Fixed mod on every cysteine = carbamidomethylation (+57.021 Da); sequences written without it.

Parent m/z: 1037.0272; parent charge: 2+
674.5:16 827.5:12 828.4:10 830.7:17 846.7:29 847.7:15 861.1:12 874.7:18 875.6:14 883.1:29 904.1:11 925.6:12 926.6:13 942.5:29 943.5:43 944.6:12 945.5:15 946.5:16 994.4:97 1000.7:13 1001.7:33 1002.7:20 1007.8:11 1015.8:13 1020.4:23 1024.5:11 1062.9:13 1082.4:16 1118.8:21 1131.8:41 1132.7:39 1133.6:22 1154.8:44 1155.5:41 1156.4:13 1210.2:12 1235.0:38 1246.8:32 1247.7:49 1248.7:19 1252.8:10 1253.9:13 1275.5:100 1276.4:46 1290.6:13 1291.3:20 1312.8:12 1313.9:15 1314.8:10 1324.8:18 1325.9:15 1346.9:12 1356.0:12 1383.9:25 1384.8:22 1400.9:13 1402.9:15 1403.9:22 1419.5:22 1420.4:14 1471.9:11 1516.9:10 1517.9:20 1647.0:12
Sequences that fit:
- KVAEENGVDVSASIAELEGR (strong, 90%)
Modified residues: none; Molecular formula: C86H145N25O34; Organism: Chlamydomonas reinhardtii; Measured neutral mass: 2072.040 Da; Order taken from the database: K1-E5, G7-V8, V10-S11, S13-I14, A15-R20
Explained peaks:
1131.8: y11
1246.8: y12
942.5: b9
874.7: y8
674.5: y6
1402.9: y14
945.5: y9
925.6: b9-NH3
827.5: b8
1516.9: y15

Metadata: The sample was obtained from Chlamydomonas reinhardtii. Conditions of this sample: run type: fraction series; strain: UTEX 2337 (cell wall-less); material: whole cells; extract: nuclear extract (CelLytic PN kit); method: size exclusion fractionation (BioSep-SEC-s4000), Orbitrap Fusion; fraction: 27. The proteins had been digested by trypsin. Fragment masses are of low resolution, good to about 0.5 m/z.